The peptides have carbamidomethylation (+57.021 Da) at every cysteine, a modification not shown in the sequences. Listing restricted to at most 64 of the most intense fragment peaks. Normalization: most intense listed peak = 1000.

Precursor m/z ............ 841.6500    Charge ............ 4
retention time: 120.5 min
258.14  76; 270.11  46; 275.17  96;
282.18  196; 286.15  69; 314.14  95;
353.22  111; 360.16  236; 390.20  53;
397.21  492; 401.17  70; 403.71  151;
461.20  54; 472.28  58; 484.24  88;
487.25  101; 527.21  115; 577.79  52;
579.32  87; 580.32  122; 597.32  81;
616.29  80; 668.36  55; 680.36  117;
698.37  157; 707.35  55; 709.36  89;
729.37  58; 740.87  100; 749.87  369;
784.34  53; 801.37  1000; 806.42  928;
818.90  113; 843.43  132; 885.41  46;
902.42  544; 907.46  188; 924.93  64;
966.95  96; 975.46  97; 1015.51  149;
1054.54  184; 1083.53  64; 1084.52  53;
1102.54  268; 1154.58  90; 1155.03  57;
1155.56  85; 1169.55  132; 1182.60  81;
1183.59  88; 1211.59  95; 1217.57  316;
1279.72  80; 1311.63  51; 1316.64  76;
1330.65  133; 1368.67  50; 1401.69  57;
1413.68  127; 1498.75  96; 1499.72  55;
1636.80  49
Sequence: GAGGALFVHRDTPENNPDTPFDFTPENYKR selected as M+1
Confidence: highly likely
Not ruled out: n/a
PTMs: none; Molecular formula: C149H216N42O48; Calculated mass: 3361.5752 Da; Backbone bonds with an ion: 13 of 29; Protein: NADH dehydrogenase [ubiquinone] flavoprotein 2, mitochondrial (NDUFV2, P19404); Position in protein: 33-62; Taxon: Homo sapiens; Neutral mass: 3362.571 Da (M+1 peak); Order not shown by the fragments: A2-A5, L6-T12, P13-N16, P17-D18, N27-R30
Peak identities: b5 314.14 | int(PFD) 360.16 | y6(2+) 403.71 | int(DTPF) 461.20 | y4 580.32 | y11(2+) 707.35 | y5 709.36 | y6 806.42 | b16(2+) 818.90 | b25(3+) 885.41 | y7 907.46 | b18(2+) 924.93 | b19-17(2+) 966.95 | b19(2+) 975.46 | y8 1054.54 | y29(3+) 1102.54 | b22(2+) 1155.03 | y9 1169.55 | b12 1182.60 | b12+i 1183.59 | y10 1316.64 | y11 1413.68 | b16 1636.80

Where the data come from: The sample originates from Homo sapiens. Conditions of this sample: material: colon mucosa biopsy (sigmoid); clinical group: ulcerative colitis (non-inflamed tissue); method: nanoLC C18, Q Exactive Plus, positive DDA, label-free. Tandem mass spectra were obtained by HCD.